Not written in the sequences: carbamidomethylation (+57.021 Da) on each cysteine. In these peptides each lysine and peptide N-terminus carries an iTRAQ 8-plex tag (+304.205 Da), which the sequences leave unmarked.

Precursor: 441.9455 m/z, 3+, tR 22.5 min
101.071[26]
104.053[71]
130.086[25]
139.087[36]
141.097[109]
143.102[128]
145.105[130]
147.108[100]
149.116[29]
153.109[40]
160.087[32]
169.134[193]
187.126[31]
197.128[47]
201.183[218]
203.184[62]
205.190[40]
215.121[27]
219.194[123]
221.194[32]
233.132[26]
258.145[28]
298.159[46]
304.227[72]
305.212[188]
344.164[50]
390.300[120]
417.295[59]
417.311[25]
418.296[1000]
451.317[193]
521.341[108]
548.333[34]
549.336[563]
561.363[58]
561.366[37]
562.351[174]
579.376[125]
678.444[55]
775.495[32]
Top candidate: LMVPAGK - medium, 75%; or LMPVAGK - very low, 10%; or none of these - very low, 15%
These differ by one swap of neighbours.
Observed mass: 1322.815 Da
Fragment ions, taking the likeliest candidate: 451.317 y(1), 579.376 y(3), 775.495 y(5), 418.296 b(1), 549.336 b(2), 561.366 y(3)-18, 562.351 y(3)-17, 390.300 a(1), 521.341 a(2), 169.134 int VP-28, 197.128 int VP, 104.053 imm. M, 305.212 tag ion

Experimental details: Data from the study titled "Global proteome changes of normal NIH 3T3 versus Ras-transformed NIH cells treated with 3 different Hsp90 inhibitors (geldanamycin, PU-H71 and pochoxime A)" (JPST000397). Sample origin: Mus musculus. Experimental condition: material: cultured fibroblast cells; time: 24 h treatment; medium: DMEM with 10% fetal bovine serum; mixed in run: normal NIH-3T3 and Ras-transformed NIH-3T3 cells treated with vehicle (DMSO), geldanamycin, PU-H71 or pochoxime A. Digestion was done with trypsin. Instrument: TripleTOF 5600.